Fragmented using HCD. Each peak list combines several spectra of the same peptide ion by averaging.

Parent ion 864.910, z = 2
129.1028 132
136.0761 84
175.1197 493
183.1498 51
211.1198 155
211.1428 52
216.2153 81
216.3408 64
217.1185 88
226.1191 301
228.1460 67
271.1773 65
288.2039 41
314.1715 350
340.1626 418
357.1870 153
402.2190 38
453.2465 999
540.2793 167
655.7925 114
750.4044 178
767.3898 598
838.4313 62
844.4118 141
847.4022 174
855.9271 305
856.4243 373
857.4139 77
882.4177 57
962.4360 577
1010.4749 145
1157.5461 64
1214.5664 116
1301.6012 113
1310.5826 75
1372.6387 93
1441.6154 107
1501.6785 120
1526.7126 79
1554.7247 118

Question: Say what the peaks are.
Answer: y1 +R (175.12), y2 +I (288.20), y6 (767.39), y7 +D (882.42), y9 +GA (1010.47), y10 +F (1157.55), y11 +G (1214.57), y12 +S (1301.60), y13 +A (1372.64), y14 +E (1501.68), b2 +AR (228.15), b3 +E (357.19), b9 (847.40), b10 +D (962.44), b13 +YNA (1310.58), b13^2 (655.79), b14 +M (1441.62), y2-NH3 (271.18), y3-NH3 (402.22), b2-NH3 (211.12), b3-NH3 (340.16), Imm-Y (136.08)

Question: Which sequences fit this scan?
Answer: AREASGFGADYNAMIR, 0.99

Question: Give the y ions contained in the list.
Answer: y1, y2, y6, y7, y9, y10, y11, y12, y13 and y14.

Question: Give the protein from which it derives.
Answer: Alanine--tRNA ligase (alaS, P00957), residues 436 to 451.